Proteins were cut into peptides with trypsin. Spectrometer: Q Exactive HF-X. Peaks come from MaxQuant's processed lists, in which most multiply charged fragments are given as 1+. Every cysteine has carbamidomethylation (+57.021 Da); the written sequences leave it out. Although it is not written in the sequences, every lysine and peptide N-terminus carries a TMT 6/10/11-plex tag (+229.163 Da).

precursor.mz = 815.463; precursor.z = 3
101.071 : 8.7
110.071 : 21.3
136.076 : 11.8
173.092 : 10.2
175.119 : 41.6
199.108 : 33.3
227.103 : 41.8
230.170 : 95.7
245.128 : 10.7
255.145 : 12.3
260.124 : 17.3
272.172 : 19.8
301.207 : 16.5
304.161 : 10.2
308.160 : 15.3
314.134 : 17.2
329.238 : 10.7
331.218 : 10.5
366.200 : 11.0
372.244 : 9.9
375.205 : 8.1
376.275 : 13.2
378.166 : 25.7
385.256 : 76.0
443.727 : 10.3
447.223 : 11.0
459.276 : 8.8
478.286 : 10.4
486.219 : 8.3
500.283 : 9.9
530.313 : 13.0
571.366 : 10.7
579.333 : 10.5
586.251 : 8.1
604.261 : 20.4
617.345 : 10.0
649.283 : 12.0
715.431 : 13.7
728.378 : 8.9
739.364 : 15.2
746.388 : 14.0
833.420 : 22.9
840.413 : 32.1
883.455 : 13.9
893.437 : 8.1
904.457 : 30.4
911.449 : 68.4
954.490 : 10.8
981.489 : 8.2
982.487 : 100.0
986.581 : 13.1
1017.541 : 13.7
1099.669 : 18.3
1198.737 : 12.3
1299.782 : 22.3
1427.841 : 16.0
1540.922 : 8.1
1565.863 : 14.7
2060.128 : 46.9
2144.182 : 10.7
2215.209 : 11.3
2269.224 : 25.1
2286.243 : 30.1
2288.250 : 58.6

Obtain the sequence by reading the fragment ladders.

Taking the precursor at m/z 815.463 with its charge of 3+, we get a neutral mass of 2443.367 Da.

y ions read from the C-terminal end; the starting point is water plus a proton (19.018):
y1 175.119: +156.101 = R
y2 272.172: +97.053 = P
y3 385.256: +113.084 = L/I
y4 500.283: +115.027 = D
y6 986.581: +486.298 = a gap that could be E + K(+229.16)
y7 1099.669: +113.088 = L/I
y8 1198.737: +99.068 = V
y9 1299.782: +101.045 = T
y10 1427.841: +128.059 = Q
y11 1540.922: +113.081 = L/I
y 2144.182: +603.260 = a stretch of undetermined residues
Spacing between the final y ion and MH+: 300.19 = A with the terminal +229.16

Start at 1.007 (a proton) and follow the b series from the N-terminus:
b1 301.207: +300.200 = A with the terminal +229.16
b2 372.244: +71.037 = A
b3 459.276: +87.032 = S
b4 530.313: +71.037 = A
b5 617.345: +87.032 = S
b6 746.388: +129.043 = E
b7 833.420: +87.032 = S
b8 904.457: +71.037 = A
b9 1017.541: +113.084 = L/I
b 2060.128: +1042.587 = a stretch of undetermined residues
From the last b ion to the whole peptide (MH+, less water): 366.24 = a stretch of undetermined residues

What the steps support is AASASESALQTVL<gap 486.298>DLPR; they leave the rest open. Read L as L or I.

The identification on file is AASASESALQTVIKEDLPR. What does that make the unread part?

486.298: K(+229.16)E, 486.300 by calculation
The peptide's calculated mass is 2443.369 Da.

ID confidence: firm, 99%
Peak annotations: y_1 (175.12), y_2 (272.17), y_3 (385.26), y_4 (500.28), y_6 (986.58), y_7 (1099.67), y_8 (1198.74), y_9 (1299.78), y_10 (1427.84), y_11 (1540.92), y_18 (2144.18), b_1 (301.21), b_2 (372.24), b_3 (459.28), b_4 (530.31), b_5 (617.35), b_6 (746.39), b_7 (833.42), b_8 (904.46), b_9 (1017.54), b_16 (2060.13), y_2-17 (255.15), b_6-18 (728.38), immonium Q (101.07), intact tag (230.17)